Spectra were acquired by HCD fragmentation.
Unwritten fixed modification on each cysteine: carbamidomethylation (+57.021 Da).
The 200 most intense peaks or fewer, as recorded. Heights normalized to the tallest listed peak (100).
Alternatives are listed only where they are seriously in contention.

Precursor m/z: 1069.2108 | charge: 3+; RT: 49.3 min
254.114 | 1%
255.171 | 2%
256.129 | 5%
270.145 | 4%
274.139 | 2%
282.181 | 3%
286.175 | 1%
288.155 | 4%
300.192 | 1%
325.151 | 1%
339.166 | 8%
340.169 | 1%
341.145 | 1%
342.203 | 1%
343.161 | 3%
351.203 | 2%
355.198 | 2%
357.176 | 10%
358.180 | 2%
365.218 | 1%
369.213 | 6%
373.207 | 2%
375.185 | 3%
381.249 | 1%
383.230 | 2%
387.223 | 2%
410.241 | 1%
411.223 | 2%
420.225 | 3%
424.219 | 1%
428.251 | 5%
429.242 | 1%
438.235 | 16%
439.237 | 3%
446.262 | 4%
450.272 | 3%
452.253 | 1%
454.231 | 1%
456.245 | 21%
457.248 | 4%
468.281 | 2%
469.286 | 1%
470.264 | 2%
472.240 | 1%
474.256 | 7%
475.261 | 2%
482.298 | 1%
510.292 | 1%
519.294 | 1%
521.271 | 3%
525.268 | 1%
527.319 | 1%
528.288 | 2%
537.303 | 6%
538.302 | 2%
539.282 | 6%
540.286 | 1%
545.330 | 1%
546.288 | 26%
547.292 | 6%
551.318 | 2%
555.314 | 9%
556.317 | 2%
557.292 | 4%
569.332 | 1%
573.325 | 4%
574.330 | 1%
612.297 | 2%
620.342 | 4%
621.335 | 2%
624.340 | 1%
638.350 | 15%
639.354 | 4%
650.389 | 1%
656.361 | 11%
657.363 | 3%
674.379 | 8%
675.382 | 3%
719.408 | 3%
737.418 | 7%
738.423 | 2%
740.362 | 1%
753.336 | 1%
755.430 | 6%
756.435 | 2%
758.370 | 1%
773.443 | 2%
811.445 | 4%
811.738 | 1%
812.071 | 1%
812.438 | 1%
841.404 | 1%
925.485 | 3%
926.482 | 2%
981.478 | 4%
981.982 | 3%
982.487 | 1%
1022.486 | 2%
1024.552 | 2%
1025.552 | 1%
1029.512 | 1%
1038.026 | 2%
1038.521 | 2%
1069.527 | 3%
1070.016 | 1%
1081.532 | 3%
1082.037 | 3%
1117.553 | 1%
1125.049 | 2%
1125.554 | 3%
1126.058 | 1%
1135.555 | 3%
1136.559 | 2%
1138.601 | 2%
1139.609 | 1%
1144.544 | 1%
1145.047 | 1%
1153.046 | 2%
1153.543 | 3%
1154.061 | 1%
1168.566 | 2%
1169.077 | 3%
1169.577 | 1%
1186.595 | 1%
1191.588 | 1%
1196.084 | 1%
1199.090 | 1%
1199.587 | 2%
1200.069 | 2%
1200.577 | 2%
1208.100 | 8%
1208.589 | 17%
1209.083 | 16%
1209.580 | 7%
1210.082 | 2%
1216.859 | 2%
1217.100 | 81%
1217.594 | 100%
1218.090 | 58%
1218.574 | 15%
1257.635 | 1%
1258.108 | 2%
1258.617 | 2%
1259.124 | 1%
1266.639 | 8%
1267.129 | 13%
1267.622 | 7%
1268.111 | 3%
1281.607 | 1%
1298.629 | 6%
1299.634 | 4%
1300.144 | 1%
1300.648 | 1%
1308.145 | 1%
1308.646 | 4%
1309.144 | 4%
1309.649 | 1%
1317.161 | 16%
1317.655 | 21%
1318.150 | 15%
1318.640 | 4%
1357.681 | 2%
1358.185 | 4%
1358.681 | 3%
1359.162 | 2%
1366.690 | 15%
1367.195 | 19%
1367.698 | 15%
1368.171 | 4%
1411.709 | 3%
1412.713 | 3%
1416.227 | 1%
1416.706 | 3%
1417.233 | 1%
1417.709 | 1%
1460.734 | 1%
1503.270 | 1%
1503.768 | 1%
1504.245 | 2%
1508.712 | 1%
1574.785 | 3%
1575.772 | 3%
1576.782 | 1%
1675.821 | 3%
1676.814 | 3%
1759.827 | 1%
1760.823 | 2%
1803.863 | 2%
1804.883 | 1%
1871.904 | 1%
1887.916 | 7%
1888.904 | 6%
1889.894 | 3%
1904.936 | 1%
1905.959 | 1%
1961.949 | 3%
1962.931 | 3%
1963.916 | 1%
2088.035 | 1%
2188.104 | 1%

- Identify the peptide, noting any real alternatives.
  1) SLSSVVTVPSSSLGTQTYICNVNHKPSNTK	confident, 99%

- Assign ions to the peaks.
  [(256.129, "int SSV-H2O"), (270.145, "b3-H2O"), (274.139, "int SSV"), (282.181, "int VVT-H2O"), (286.175, "int SVV"), (288.155, "b3"), (300.192, "int VVT"), (357.176, "b4-H2O"), (358.180, "b4-H2O M+1"), (373.207, "int SSVV"), (375.185, "b4"), (387.223, "int LSSV"), (446.262, "a5"), (456.245, "b5-H2O"), (457.248, "b5-H2O M+1"), (472.240, "int PSSSL"), (474.256, "b5"), (475.261, "b5 M+1"), (528.288, "y5-H2O"), (545.330, "a6"), (546.288, "y5"), (547.292, "y5 M+1"), (555.314, "b6-H2O"), (556.317, "b6-H2O M+1"), (573.325, "b6"), (574.330, "b6 M+1"), (656.361, "b7-H2O"), (657.363, "b7-H2O M+1"), (674.379, "b7"), (675.382, "b7 M+1"), (755.430, "b8-H2O"), (756.435, "b8-H2O M+1"), (773.443, "b8"), (811.445, "y7"), (925.485, "y8"), (926.482, "y8 M+1"), (981.478, "y17^2"), (981.982, "y17^2 M+1"), (982.487, "y17^2 M+2"), (1024.552, "y9"), (1025.552, "y9 M+1"), (1029.512, "y18-NH3^2"), (1038.026, "y18^2"), (1038.521, "y18^2 M+1"), (1081.532, "y19^2"), (1082.037, "y19^2 M+1"), (1125.049, "y20^2"), (1125.554, "y20^2 M+1"), (1126.058, "y20^2 M+2"), (1138.601, "y10"), (1139.609, "y10 M+1"), (1168.566, "y21^2"), (1169.077, "y21^2 M+1"), (1169.577, "y21^2 M+2"), (1208.100, "y22-H2O^2"), (1208.589, "y22-NH3^2"), (1209.083, "y22-NH3^2 M+1"), (1209.580, "y22-NH3^2 M+2"), (1210.082, "y22-NH3^2 M+3"), (1217.100, "y22^2"), (1217.594, "y22^2 M+1"), (1218.090, "y22^2 M+2"), (1257.635, "b24-H2O^2"), (1258.108, "b24-NH3^2"), (1258.617, "b24-NH3^2 M+1"), (1259.124, "b24-NH3^2 M+2"), (1266.639, "b24^2"), (1267.129, "b24^2 M+1"), (1267.622, "b24^2 M+2"), (1281.607, "y11-NH3"), (1298.629, "y11"), (1299.634, "y11 M+1"), (1300.648, "y11 M+2"), (1308.145, "y24-H2O^2"), (1308.646, "y24-NH3^2"), (1309.144, "y24-NH3^2 M+1"), (1309.649, "y24-NH3^2 M+2"), (1317.161, "y24^2"), (1317.655, "y24^2 M+1"), (1318.150, "y24^2 M+2"), (1318.640, "y24^2 M+3"), (1357.681, "y25-H2O^2"), (1358.185, "y25-NH3^2"), (1358.681, "y25-NH3^2 M+1"), (1366.690, "y25^2"), (1367.195, "y25^2 M+1"), (1367.698, "y25^2 M+2"), (1411.709, "y12"), (1412.713, "y12 M+1"), (1416.227, "y26^2"), (1503.270, "y28^2"), (1503.768, "y28^2 M+1"), (1574.785, "y13"), (1675.821, "y14"), (1676.814, "y14 M+1"), (1803.863, "y15"), (1887.916, "y16-NH3"), (1888.904, "y16-NH3 M+1"), (1889.894, "y16-NH3 M+2"), (1904.936, "y16"), (1961.949, "y17")]

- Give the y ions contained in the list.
  y5, y7, y8, y9, y10, y11, y12, y13, y14, y15, y16, y17, y18, y19, y20, y21, y22, y24, y25, y26 and y28.